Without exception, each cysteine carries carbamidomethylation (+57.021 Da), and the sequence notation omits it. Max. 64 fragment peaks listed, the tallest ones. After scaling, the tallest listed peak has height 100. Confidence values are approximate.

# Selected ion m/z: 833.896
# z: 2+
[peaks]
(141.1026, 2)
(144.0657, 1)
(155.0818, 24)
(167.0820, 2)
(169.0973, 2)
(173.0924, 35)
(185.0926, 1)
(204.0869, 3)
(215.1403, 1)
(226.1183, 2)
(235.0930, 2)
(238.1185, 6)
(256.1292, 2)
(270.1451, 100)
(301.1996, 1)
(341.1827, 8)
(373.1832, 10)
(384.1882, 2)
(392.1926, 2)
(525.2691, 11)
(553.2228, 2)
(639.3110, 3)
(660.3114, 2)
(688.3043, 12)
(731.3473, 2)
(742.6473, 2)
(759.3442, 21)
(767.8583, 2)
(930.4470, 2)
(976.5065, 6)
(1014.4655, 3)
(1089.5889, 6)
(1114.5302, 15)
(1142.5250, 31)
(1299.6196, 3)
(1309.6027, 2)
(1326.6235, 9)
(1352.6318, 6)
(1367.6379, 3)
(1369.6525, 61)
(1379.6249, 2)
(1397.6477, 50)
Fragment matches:
173.09	y2 +GP
270.15	y3 +P
341.18	y4 +A
525.27	y6 +PS
373.18	b3 +RTD
688.30	b5 +WE
759.34	b6 +A
1014.47	b9 +PTG
1142.53	b10 +Q
1397.65	b13 +PSA
155.08	y2-H2O
1379.62	b13-H2O
767.86	b15-NH3^2+
660.31	a5
731.35	a6
1114.53	a10
1369.65	a13
141.10	int(AP-CO)
167.08	int(PS-H2O)
169.10	int(AP)
185.09	int(PS)
226.12	int(QP)
238.12	int(PTG-H2O)
256.13	int(PTG)
384.19	int(PTGQ)
Match: RTDWEAPTGQPSAPGP
Confidence: 0.99
Other candidates: nothing close
Modifications: none; Chemical formula: C72H107N21O25; Calculated mass: 1665.7747 Da; Bond coverage: 8 of 15; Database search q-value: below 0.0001; Protein: TBC1 domain family member 1 (Tbc1d1, Q60949); Organism: Mus musculus; Precursor neutral mass: 1665.777 Da

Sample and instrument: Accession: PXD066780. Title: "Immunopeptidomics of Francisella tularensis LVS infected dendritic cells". No enzymatic digestion preceded the measurement of these peptides. MS/MS acquired on Q Exactive.